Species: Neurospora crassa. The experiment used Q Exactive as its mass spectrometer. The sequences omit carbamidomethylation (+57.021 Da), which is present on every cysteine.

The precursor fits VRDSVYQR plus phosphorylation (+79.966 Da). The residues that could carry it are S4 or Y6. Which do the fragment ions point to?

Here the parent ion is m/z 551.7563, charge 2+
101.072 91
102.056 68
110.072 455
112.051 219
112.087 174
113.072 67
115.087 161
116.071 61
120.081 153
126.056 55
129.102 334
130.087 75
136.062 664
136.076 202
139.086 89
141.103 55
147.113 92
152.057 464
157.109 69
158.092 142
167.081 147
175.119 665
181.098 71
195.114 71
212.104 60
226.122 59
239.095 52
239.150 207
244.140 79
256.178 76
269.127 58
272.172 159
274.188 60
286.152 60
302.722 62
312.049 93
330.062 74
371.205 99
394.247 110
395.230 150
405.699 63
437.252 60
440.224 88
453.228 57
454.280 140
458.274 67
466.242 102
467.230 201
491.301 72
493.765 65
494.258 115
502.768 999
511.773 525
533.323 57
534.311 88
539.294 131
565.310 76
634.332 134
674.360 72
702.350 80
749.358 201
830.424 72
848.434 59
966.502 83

S4 is the modified position, so the peptide reads VRDS[+79.9663]VYQR. It is S4, and not Y6, that fits y3 at 466.242 and y4 at 565.310.

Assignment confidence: very strong, 99%
Fragment assignments: 101.07 = imm. Q, 112.09 = imm. R-NH3, 136.08 = imm. Y, 157.11 = y1-H2O, 158.09 = y1-NH3, 175.12 = y1, 239.15 = b2-NH3, 256.18 = b2, 286.15 = y2-NH3, 371.21 = b3, 440.22 = b4-H3PO4, 466.24 = y3, 502.77 = prec-H3PO4 2+, 539.29 = b5-H3PO4, 565.31 = y4, 634.33 = y5-H3PO4, 749.36 = y6-H3PO4, 830.42 = b7-H3PO4